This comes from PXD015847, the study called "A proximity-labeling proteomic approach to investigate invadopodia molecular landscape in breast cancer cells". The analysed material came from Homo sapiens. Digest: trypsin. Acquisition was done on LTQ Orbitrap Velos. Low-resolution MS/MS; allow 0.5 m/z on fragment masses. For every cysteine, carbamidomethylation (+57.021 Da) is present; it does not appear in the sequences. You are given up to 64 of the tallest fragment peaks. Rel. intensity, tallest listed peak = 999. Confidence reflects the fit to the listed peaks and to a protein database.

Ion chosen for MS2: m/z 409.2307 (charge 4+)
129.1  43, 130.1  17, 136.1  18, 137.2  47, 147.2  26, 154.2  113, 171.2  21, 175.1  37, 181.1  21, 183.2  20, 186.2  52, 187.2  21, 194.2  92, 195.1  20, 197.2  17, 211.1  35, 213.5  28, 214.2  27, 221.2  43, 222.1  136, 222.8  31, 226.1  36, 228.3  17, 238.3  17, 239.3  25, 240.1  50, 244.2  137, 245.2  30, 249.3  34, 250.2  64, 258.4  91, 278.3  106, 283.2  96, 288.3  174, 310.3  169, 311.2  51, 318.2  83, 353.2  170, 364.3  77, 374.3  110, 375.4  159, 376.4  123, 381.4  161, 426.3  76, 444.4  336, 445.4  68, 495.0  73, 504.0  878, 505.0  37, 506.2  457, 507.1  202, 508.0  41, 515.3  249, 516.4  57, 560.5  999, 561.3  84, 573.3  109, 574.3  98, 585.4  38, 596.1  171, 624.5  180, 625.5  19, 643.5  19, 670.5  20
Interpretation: KYQDRDSLIAGVIR 0.98
Error: -0.6 ppm | Bond coverage: 6 of 13 | Observed mass: 1632.894 Da
Peak annotations: y(1) at 175.1; y(3)^2+ at 194.2; y(5)^2+ at 258.4; y(2) at 288.3; b(9)^3+ at 374.3; y(4)-18 at 426.3; y(4) at 444.4; y(4) 13C at 445.4; b(8)^2+ at 504.0; y(5) at 515.3; y(5) 13C at 516.4; b(9)^2+ at 560.5; b(10)^2+ at 596.1; b(11)^2+ at 624.5